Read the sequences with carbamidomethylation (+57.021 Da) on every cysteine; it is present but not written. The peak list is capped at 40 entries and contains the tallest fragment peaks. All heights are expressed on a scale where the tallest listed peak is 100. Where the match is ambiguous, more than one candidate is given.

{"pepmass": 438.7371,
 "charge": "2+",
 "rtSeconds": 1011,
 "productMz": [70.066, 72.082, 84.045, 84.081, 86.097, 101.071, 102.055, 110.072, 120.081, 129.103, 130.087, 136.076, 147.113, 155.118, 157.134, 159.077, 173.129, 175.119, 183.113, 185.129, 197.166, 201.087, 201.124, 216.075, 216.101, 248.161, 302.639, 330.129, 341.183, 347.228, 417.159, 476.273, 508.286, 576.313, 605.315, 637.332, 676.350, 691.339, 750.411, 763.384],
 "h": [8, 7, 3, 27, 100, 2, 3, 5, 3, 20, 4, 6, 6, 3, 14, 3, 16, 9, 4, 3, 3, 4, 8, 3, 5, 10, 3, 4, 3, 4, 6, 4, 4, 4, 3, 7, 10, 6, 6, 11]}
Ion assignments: 72.082 [Imm-V], 84.045 [Imm-E-H2O], 84.081 [Imm-K-NH3], 86.097 [Imm-L/I], 102.055 [Imm-E], 129.103 [y1-H2O], 130.087 [y1-NH3], 147.113 [y1], 159.077 [int(SA)], 173.129 [a2], 183.113 [b2-H2O], 201.087 [int(AE)], 201.124 [b2], 248.161 [y2], 330.129 [int(AEE)], 347.228 [y3], 417.159 [int(SAEE)], 476.273 [y4], 605.315 [y5], 676.350 [y6], 763.384 [y7]
Best candidate: LSAEEVTK
Certainty: secure, 99%
Modified residues: none
Error: -0.4 ppm
Bonds covered: 7 of 7
Protein's organism: Echinococcus multilocularis
Observed mass: 875.460 Da
Residues whose order the peaks leave open: none

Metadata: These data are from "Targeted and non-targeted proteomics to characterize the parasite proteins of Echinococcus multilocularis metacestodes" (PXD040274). The sample material stems from Echinococcus multilocularis. Recorded for this sample: material: metacestode vesicle tissue; method: nanoLC C18, Q Exactive, data-dependent label-free. The enzyme used for digestion was trypsin. Precursor fragmentation: HCD.